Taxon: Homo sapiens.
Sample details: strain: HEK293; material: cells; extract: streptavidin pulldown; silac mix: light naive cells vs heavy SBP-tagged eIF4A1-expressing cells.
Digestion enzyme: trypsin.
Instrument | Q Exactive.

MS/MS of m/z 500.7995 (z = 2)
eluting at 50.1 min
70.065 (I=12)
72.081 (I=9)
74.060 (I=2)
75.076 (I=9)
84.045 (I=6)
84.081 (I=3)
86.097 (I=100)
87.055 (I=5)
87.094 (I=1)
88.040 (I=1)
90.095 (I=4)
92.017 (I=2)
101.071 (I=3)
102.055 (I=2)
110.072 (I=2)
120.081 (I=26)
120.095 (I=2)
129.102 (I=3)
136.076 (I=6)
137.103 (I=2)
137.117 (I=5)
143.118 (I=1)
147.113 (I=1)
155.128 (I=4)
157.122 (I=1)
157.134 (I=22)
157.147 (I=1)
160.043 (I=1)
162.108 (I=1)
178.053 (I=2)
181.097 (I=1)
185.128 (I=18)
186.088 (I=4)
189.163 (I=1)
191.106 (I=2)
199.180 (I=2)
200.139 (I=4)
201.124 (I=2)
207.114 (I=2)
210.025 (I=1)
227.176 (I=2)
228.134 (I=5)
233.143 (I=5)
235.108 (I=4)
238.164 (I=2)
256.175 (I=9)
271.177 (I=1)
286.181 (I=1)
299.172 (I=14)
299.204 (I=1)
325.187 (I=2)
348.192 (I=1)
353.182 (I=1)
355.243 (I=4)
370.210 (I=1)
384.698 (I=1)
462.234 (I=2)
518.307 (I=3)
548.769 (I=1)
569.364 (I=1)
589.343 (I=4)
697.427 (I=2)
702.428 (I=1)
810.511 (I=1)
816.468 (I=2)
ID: IANLAYVTK[Label:13C(6)15N(2)] (very strong, 99%)
Modifications: a heavy SILAC label on K9
Molecular formula: C40[13C]6H77N9[15N]2O13
Error: +0.0 ppm
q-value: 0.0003
From protein: Helicase MOV-10 (MOV10, Q9HCE1)
Protein positions: 63-71
Measured neutral mass: 999.584 Da
Explained peaks:
y1 +K[Label:13C(6)15N(2)]: 155.128
y2 +T: 256.175
y3 +V: 355.243
y4 +Y: 518.307
y5 +A: 589.343
y6 +L: 702.428
y7 +N: 816.468
b2 +IA: 185.128
b3 +N: 299.172
y1-H2O: 137.117
y2-H2O: 238.164
a2: 157.134
a3: 271.177
int AN: 186.088
int NL-CO: 200.139
int VT: 201.124
int AY-CO: 207.114
int NL: 228.134
int AY: 235.108
int LAY: 348.192
int ANLA: 370.210
int NLAY: 462.234
imm. V: 72.081
imm. T: 74.060
imm. L/I: 86.097
imm. N: 87.055
imm. Y: 136.076